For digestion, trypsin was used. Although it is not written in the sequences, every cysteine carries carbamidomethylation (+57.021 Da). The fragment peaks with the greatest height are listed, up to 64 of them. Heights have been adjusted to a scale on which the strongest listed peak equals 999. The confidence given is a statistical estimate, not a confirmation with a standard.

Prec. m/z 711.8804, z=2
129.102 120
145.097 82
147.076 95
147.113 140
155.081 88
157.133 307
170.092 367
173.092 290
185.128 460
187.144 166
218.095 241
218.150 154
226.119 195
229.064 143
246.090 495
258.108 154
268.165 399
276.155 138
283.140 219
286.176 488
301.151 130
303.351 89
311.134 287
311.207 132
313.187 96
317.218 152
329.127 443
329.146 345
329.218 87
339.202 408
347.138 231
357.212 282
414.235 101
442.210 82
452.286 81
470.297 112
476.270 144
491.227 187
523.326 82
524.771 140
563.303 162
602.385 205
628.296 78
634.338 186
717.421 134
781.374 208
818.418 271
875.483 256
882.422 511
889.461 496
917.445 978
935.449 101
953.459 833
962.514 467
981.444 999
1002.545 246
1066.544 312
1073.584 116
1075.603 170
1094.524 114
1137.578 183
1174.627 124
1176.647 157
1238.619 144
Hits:
1. LATALATM(+15.99)ASSIEK, probability 99%
Mods: oxidation on M8
Theoretical neutral mass: 1421.7436 Da
Intensity explained: 46%
Backbone bonds with an ion: 11 of 13
Stretches of unproven order: L1-A2, S11-I12
Ions assigned: 953.459 y(9); 882.422 y(8); 889.461 y(9)-CH4SO; 286.176 b(3); 185.128 b(2); 339.202 b(4)-H2O; 268.165 b(3)-H2O; 1066.544 y(10); 157.133 a(2); 357.212 b(4); 818.418 y(8)-CH4SO; 1002.545 y(10)-CH4SO; 781.374 y(7); 634.338 y(6); 1137.578 y(11); 563.303 y(5); 476.270 y(4); 1238.619 y(12); 147.113 y(1); 524.771 y(10)-H2O(2+); 276.155 y(2); 1174.627 y(12)-CH4SO; 129.102 y(1)-H2O; 1073.584 y(11)-CH4SO; 470.297 b(5); 935.449 y(9)-H2O; 329.218 a(4); 523.326 b(6)-H2O; 452.286 b(5)-H2O